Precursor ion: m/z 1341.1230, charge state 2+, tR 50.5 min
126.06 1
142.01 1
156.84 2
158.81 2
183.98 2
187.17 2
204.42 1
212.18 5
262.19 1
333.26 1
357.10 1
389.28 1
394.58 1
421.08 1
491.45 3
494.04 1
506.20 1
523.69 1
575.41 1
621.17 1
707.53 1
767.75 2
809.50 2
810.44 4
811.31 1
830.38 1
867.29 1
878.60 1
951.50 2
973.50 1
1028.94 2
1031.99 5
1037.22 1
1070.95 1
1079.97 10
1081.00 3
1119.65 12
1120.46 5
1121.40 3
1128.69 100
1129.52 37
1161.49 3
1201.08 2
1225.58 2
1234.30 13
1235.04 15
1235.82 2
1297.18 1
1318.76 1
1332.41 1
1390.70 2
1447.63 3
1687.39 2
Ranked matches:
#1 TLPNPPPEEASTGTQSTYSTMGTASR: 0.90
PTMs: none; Elemental formula: C111H177N31O44S; Monoisotopic mass: 2680.2286 Da; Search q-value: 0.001; Source protein: Protein piccolo (Pclo, Q9QYX7); Position in protein: 3651-3676; Taxon: Mus musculus; Observed mass: 2680.231 Da; Residues the ladder does not order: T1-L2, P3-N4, P6-T12, G13-Q15, S16-T17, S19-M21, G22-A24, S25-R26
Peak assignments:
126.06 1 unknown
142.01 1 unknown
156.84 2 unknown
158.81 2 unknown
183.98 2 unknown
187.17 2 a2
204.42 1 unknown
212.18 5 unknown
262.19 1 y2
333.26 1 unknown
357.10 1 unknown
389.28 1 unknown
394.58 1 unknown
421.08 1 unknown
491.45 3 y5
494.04 1 unknown
506.20 1 unknown
523.69 1 unknown
575.41 1 unknown
621.17 1 unknown
707.53 1 unknown
767.75 2 unknown
809.50 2 y16-H2O++
810.44 4 y8
811.31 1 y8 isotope
830.38 1 unknown
867.29 1 unknown
878.60 1 unknown
951.50 2 unknown
973.50 1 y9
1028.94 2 unknown
1031.99 5 unknown
1037.22 1 unknown
1070.95 1 unknown
1079.97 10 y21++
1081.00 3 unknown
1119.65 12 y22-H2O++
1120.46 5 unknown
1121.40 3 unknown
1128.69 100 y22++
1129.52 37 unknown
1161.49 3 y11
1201.08 2 unknown
1225.58 2 unknown
1234.30 13 y24++
1235.04 15 b12
1235.82 2 unknown
1297.18 1 unknown
1318.76 1 unknown
1332.41 1 unknown
1390.70 2 unknown
1447.63 3 y14
1687.39 2 unknown

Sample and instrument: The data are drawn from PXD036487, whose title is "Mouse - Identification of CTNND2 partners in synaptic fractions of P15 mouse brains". The sample is from Mus musculus. The sample: strain: Swiss; material: brain synaptic membrane fraction; time: postnatal day 15. The digesting enzyme was trypsin. Acquisition details: instrument Orbitrap Fusion, fragmentation HCD. Fragment tolerance: 0.5 m/z.